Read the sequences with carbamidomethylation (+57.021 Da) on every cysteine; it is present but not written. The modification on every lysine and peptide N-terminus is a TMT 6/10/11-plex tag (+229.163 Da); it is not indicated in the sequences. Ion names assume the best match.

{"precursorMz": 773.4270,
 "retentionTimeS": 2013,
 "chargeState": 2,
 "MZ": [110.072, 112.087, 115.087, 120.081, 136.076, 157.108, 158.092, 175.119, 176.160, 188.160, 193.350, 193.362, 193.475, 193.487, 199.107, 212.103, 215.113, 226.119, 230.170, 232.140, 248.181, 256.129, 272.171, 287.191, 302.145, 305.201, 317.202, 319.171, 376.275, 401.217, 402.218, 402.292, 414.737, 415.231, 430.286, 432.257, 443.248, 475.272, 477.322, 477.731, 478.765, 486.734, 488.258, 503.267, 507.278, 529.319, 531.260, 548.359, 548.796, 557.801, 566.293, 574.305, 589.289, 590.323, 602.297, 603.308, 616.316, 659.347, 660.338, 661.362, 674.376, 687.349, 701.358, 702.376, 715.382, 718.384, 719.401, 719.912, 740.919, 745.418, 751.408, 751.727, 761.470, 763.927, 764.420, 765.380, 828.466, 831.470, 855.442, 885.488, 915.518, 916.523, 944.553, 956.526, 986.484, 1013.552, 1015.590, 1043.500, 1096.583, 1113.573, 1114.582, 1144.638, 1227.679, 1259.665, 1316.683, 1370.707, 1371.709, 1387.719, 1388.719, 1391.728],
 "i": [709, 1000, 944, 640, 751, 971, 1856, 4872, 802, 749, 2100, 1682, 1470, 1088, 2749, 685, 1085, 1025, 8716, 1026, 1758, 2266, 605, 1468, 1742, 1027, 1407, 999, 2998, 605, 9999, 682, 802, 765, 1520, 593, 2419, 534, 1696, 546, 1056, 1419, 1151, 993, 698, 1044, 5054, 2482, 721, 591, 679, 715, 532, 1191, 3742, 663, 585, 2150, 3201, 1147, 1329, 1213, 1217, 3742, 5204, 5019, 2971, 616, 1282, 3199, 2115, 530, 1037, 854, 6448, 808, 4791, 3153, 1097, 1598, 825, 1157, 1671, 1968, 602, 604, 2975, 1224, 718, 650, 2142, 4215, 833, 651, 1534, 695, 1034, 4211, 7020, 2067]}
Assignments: 112.087 (imm R-NH3) | 157.108 (y_1-H2O) | 158.092 (y_1-NH3) | 175.119 (y_1) | 215.113 (y_2-NH3) | 230.170 (cleaved tag) | 232.140 (y_2) | 287.191 (b_1) | 302.145 (y_3-NH3) | 319.171 (y_3) | 402.218 (b_2) | 415.231 (y_4-NH3) | 432.257 (y_4) | 503.267 (a_3) | 531.260 (b_3) | 574.305 (a_4) | 590.323 (y_6) | 602.297 (b_4) | 661.362 (y_7) | 701.358 (y_8-NH3) | 715.382 (b_5) | 718.384 (y_8) | 764.420 (p-H2O++) | 828.466 (b_6) | 831.470 (y_9) | 885.488 (b_7) | 944.553 (y_10) | 956.526 (b_8) | 1013.552 (b_9) | 1015.590 (y_11) | 1096.583 (b_10-H2O) | 1114.582 (b_10) | 1144.638 (y_12) | 1227.679 (b_11) | 1259.665 (y_13)
Ranking:
1) GDEALLGAGTLSGR (secure)
Mods: only the fixed ones; Calculated monoisotopic mass: 1544.8361 Da; Cleavages seen: 13 of 13; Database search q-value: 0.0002; Protein: O-antigen ligase family protein (DQK91_16160, A0A6P1ZE96); Protein positions: 290-303; Taxon: Oceanidesulfovibrio marinus; Residues the ladder does not order: none

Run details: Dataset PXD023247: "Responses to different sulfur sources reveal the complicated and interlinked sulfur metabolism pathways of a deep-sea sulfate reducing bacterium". Organism: Oceanidesulfovibrio marinus. Sample details: run type: fraction series; strain: CS1; material: cells. Peptides were generated by digestion with trypsin. Instrument used: Q Exactive Plus. Fragmentation used: HCD.